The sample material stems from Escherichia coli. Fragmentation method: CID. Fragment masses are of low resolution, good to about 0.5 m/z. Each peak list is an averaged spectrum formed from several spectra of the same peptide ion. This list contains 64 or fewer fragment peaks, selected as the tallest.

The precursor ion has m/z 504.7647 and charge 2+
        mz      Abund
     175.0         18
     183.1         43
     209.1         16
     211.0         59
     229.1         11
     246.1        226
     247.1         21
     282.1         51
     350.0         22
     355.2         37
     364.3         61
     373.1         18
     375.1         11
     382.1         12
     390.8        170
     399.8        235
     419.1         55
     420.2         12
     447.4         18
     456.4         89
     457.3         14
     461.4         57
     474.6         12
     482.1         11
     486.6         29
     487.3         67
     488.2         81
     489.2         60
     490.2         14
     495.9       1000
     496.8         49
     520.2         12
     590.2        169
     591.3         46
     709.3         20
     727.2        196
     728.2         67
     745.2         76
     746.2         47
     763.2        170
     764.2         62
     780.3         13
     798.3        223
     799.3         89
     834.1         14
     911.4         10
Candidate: PLAHTNEAR
ID confidence: firm
Modifications: none
Matched intensity: 84%
Bond coverage: 8 of 8
Protein match: Fatty acid oxidation complex subunit alpha (fadB, P21177)
Location: 279-287
Residues the ladder does not order: none
What each peak is: y1 = 175.0, y2 = 246.1, y3 = 375.1, y5 = 590.2, y6 = 727.2, y6(2+) = 364.3, y7 = 798.3, y7(2+) = 399.8, y8(2+) = 456.4, b2 = 211.0, b3 = 282.1, b4 = 419.1, b5 = 520.2, b7 = 763.2, y6-H2O(2+) = 355.2, y7-H2O(2+) = 390.8, b7-H2O = 745.2, a2 = 183.1, parent-H2O(2+) = 495.9, b4 13C = 420.2, y5 13C = 591.3, y6 13C = 728.2, b7 13C = 764.2, y7 13C = 799.3